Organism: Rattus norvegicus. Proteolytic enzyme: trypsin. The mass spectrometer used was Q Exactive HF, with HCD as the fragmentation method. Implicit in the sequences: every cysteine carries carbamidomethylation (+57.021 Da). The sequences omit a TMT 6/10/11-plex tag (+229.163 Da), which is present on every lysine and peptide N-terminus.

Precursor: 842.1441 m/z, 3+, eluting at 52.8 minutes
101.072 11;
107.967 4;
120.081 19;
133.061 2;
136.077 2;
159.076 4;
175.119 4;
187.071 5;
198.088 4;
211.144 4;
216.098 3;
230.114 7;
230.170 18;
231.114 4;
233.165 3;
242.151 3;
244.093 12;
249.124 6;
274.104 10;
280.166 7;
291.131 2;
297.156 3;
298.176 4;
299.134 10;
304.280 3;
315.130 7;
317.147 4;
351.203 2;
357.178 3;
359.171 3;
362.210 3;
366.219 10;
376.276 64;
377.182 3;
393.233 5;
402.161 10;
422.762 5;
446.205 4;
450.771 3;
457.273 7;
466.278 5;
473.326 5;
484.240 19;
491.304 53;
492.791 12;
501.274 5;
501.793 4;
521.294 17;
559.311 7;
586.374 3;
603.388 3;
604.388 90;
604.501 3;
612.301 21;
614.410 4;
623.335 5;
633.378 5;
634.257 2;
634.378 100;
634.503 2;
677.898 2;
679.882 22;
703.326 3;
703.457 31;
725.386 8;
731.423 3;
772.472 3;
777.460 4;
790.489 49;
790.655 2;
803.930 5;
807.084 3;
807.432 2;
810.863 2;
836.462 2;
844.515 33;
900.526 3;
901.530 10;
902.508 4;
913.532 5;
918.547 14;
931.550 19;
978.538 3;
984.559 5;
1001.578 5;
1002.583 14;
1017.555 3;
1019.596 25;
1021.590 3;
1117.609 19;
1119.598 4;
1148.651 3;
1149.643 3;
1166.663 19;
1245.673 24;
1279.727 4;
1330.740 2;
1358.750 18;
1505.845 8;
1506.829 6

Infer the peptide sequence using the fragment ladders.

Since the precursor at m/z 842.1441 has charge 3+, its neutral mass is 2523.410 Da.

Reading from the C-terminal end, the y series starts at water plus a proton (19.018):
y1 376.276: +357.258 = K(+229.16)
y2 491.304: +115.028 = D
y3 604.388: +113.084 = L/I
y4 703.457: +99.069 = V
y5 790.489: +87.032 = S
y6 918.547: +128.058 = Q
y7 1019.596: +101.049 = T
y8 1166.663: +147.067 = F
Delta (MH+ - last y): 1357.75 = an unassigned stretch

In the b series, reading runs from the N-terminus and begins at a proton (1.007):
b1 393.233: +392.226 = Y with the terminal +229.16
b2 521.294: +128.061 = Q
b3 634.378: +113.084 = L/I
b4 731.423: +97.045 = P
b5 844.515: +113.092 = L/I
b6 931.550: +87.035 = S
b7 1002.583: +71.033 = A
b8 1117.609: +115.026 = D
b9 1245.673: +128.064 = Q
b10 1358.750: +113.077 = L/I

With a calculated mass of 2523.399 Da, YQIPLSADQLFTQSVLDK is the matched peptide. The masses do not tell L from I, so that choice is not read from the ladders.

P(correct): 99%
Assignments:
- immonium Q, 101.072
- immonium F, 120.081
- immonium Y, 136.077
- internal SA, 159.076
- internal AD, 187.071
- internal QS-H2O, 198.088
- internal IP, 211.144
- internal QS, 216.098
- internal TQ, 230.114
- tag ion, 230.170
- internal FT-H2O, 231.114
- internal QI, 242.151
- internal DQ, 244.093
- internal FT, 249.124
- internal SAD, 274.104
- internal PLS-H2O, 280.166
- internal PLS, 298.176
- internal TQS-H2O, 299.134
- internal ADQ, 315.130
- internal TQS, 317.147
- internal DQL, 357.178
- internal FTQ-H2O, 359.171
- internal LFT, 362.210
- y1, 376.276
- internal FTQ, 377.182
- b1, 393.233
- internal SADQ, 402.161
- y6-H2O^2, 450.771
- internal PLSAD, 484.240
- y2, 491.304
- y7-NH3^2, 501.793
- b2, 521.294
- y3-H2O, 586.374
- y3, 604.388
- internal PLSADQ, 612.301
- b3, 634.378
- y4, 703.457
- b4, 731.423
- y5-H2O, 772.472
- y5, 790.489
- p-NH3^3, 836.462
- b5, 844.515
- b6-H2O, 913.532
- y6, 918.547
- b6, 931.550
- y7-H2O, 1001.578
- b7, 1002.583
- y7, 1019.596
- b8, 1117.609
- y8-H2O, 1148.651
- y8-NH3, 1149.643
- y8, 1166.663
- b9, 1245.673
- b10, 1358.750